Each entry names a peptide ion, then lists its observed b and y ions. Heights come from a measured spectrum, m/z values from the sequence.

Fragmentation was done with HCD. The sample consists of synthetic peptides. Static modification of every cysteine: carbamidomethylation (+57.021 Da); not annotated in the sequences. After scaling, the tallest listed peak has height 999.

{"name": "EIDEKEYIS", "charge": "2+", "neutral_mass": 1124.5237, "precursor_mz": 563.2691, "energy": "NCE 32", "Mz": [106.050, 219.134, 243.134, 487.203, 615.298, 639.335, 744.341, 768.377, 883.404, 907.404], "rel_int": [999, 259, 259, 74, 173, 99, 358, 86, 469, 592], "annotation": ["y1", "y2", "b2", "b4", "b5", "y5", "b6", "y6", "y7", "b7"]}

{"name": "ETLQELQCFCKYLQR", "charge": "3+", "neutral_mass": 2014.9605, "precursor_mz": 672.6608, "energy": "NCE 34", "Mz": [175.119, 231.098, 303.178, 416.262, 434.229, 507.763, 579.325, 587.778, 651.808, 707.420, 708.350, 772.871, 836.900, 867.451, 893.442, 1014.519, 1174.550, 1302.608, 1415.692, 1544.735], "rel_int": [449, 319, 304, 420, 145, 145, 695, 695, 492, 405, 912, 999, 521, 767, 304, 666, 898, 304, 159, 29], "annotation": ["y1", "b2", "y2", "y3", "y6^2", "y7^2", "y4", "y8^2", "y9^2", "y5", "y10^2", "y11^2", "y12^2", "y6", "y13^2", "y7", "y8", "y9", "y10", "y11"]}

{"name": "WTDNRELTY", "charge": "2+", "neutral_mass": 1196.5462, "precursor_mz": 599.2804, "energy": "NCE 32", "Mz": [182.081, 283.129, 288.134, 673.305, 795.400, 802.348, 910.427, 915.432, 1011.474, 1016.480], "rel_int": [999, 300, 60, 50, 350, 210, 539, 200, 659, 110], "annotation": ["y1", "y2", "b2", "b5", "y6", "b6", "y7", "b7", "y8", "b8"]}

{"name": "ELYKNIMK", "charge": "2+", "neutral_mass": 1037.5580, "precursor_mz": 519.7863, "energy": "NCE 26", "Mz": [147.113, 243.134, 278.153, 317.191, 391.237, 398.723, 406.197, 455.265, 505.280, 633.375, 648.335, 761.419, 796.439, 892.460], "rel_int": [889, 300, 310, 10, 20, 350, 20, 380, 300, 390, 70, 270, 999, 210], "annotation": ["y1", "b2", "y2", "y5^2", "y3", "y6^2", "b3", "y7^2", "y4", "y5", "b5", "b6", "y6", "b7"]}

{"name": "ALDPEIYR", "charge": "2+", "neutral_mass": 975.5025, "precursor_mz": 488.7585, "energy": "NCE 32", "Mz": [175.119, 185.128, 300.155, 338.182, 339.184, 396.698, 451.266, 580.309, 677.362, 792.389], "rel_int": [60, 260, 90, 60, 310, 20, 130, 120, 999, 250], "annotation": ["y1", "b2", "b3", "y2", "y5^2", "y6^2", "y3", "y4", "y5", "y6"]}

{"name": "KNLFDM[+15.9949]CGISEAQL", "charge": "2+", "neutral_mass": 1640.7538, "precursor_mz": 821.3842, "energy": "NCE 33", "Mz": [132.102, 260.160, 331.198, 356.229, 491.710, 503.298, 547.272, 548.252, 591.768, 618.325, 656.289, 765.360, 925.391, 982.412, 1095.496, 1182.528, 1311.571, 1382.608], "rel_int": [359, 999, 333, 435, 231, 512, 77, 179, 256, 512, 51, 256, 179, 692, 820, 205, 128, 128], "annotation": ["y1", "y2", "y3", "b3", "b8^2", "b4", "y5", "b9^2", "b10^2", "b5", "b11^2", "b6", "b7", "b8", "b9", "b10", "b11", "b12"]}

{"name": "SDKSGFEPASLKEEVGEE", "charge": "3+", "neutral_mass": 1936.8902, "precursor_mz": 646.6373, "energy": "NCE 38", "Mz": [148.060, 203.066, 311.645, 331.161, 334.124, 376.167, 418.193, 424.693, 433.193, 460.211, 475.215, 594.293, 622.283, 751.326, 753.360, 819.373, 919.416, 932.457, 1006.448, 1019.489, 1090.526, 1119.532], "rel_int": [999, 60, 10, 80, 50, 20, 100, 30, 30, 30, 70, 70, 150, 250, 20, 60, 30, 10, 20, 30, 10, 30], "annotation": ["y1", "b2", "b6^2", "b3", "y3", "b7^2", "b4", "b8^2", "y4", "b9^2", "b5", "y11^2", "b6", "b7", "b14^2", "y7", "b9", "y8", "b10", "y9", "y10", "b11"]}

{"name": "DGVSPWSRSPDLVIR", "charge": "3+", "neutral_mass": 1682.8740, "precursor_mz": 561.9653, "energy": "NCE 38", "Mz": [173.056, 175.119, 272.124, 288.203, 359.156, 387.271, 478.288, 500.355, 521.804, 614.844, 663.370, 706.886, 712.435, 729.320, 755.388, 756.420, 784.931, 799.467], "rel_int": [170, 350, 190, 50, 70, 50, 40, 500, 280, 529, 999, 999, 130, 50, 20, 70, 20, 130], "annotation": ["b2", "y1", "b3", "y2", "b4", "y3", "y8^2", "y4", "y9^2", "y10^2", "y11^2", "y12^2", "y6", "b7", "b14^2", "y13^2", "y14^2", "y7"]}

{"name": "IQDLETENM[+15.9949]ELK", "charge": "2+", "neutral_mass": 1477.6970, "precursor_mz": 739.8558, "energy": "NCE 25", "Mz": [147.113, 242.150, 260.197, 357.177, 389.239, 470.261, 536.275, 599.304, 650.318, 683.314, 700.351, 779.360, 829.394, 880.408, 1009.451, 1122.535, 1237.562, 1332.599, 1365.620], "rel_int": [90, 759, 60, 579, 30, 130, 40, 110, 140, 220, 20, 150, 20, 490, 440, 220, 999, 20, 30], "annotation": ["y1", "b2", "y2", "b3", "y3", "b4", "y4", "b5", "y5", "y11^2", "b6", "y6", "b7", "y7", "y8", "y9", "y10", "b11", "y11"]}

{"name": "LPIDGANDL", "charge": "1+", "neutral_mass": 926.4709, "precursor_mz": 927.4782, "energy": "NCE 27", "Mz": [211.144, 324.228, 361.172, 432.209, 439.255, 489.230, 496.277, 567.314, 604.257, 681.357, 717.341, 796.384, 814.394], "rel_int": [400, 140, 120, 30, 619, 30, 170, 519, 320, 420, 90, 999, 999], "annotation": ["b2", "b3", "y3", "y4", "b4", "y5", "b5", "b6", "y6", "b7", "y7", "b8", "y8"]}

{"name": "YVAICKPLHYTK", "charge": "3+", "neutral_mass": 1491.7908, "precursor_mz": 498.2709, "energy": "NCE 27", "Mz": [147.113, 248.160, 263.139, 334.176, 411.224, 523.776, 548.283, 580.318, 615.837, 665.371, 758.420, 886.515, 1046.545], "rel_int": [40, 40, 140, 30, 40, 150, 20, 100, 999, 160, 130, 40, 50], "annotation": ["y1", "y2", "b2", "b3", "y3", "y8^2", "y4", "y9^2", "y10^2", "y11^2", "y6", "y7", "y8"]}

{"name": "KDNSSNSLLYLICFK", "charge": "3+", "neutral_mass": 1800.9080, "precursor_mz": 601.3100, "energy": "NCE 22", "Mz": [147.113, 294.181, 340.694, 367.159, 422.225, 423.701, 445.204, 454.212, 478.767, 480.243, 535.309, 561.775, 567.296, 618.317, 646.279, 674.859, 680.380, 733.311, 843.443, 846.395, 956.527, 959.479, 1069.611, 1122.543, 1235.627], "rel_int": [30, 50, 50, 170, 280, 180, 10, 210, 150, 200, 10, 170, 649, 110, 50, 30, 569, 400, 999, 689, 410, 440, 20, 150, 30], "annotation": ["y1", "y2", "y5^2", "b7^2", "y6^2", "b8^2", "b4", "y3", "y7^2", "b9^2", "y8^2", "b10^2", "y4", "b11^2", "b6", "b12^2", "y5", "b7", "y6", "b8", "y7", "b9", "y8", "b10", "b11"]}